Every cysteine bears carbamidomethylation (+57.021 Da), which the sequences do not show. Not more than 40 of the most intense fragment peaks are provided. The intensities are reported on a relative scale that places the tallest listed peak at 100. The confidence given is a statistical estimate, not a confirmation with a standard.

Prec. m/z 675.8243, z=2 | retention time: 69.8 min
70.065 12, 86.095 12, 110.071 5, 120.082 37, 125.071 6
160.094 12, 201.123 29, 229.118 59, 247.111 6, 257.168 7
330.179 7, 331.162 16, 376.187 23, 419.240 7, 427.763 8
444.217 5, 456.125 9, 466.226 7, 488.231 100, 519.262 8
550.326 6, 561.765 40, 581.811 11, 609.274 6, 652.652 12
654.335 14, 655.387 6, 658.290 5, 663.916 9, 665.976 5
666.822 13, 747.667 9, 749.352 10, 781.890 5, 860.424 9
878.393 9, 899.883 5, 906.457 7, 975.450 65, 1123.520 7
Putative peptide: DLFPENESLMR
How sure: 99%
PTMs: none
Calculated mass: 1349.6286 Da
Matched intensity: 66%
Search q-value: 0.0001
Order not shown by the fragments: D1-L2, N6-S8, L9-R11
Fragment matches:
m/z 70.07: immonium P
m/z 86.10: immonium L/I
m/z 120.08: immonium F
m/z 201.12: a(2)
m/z 229.12: b(2)
m/z 376.19: b(3)
m/z 419.24: y(3)
m/z 488.23: y(8)^2
m/z 561.77: y(9)^2
m/z 666.82: precursor-H2O^2
m/z 749.35: y(6)
m/z 878.39: y(7)
m/z 975.45: y(8)

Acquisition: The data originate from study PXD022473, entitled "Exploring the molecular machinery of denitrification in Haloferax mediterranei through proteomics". organism=Haloferax mediterranei ATCC 33500. For digestion, trypsin was used. The fragments were produced by CID.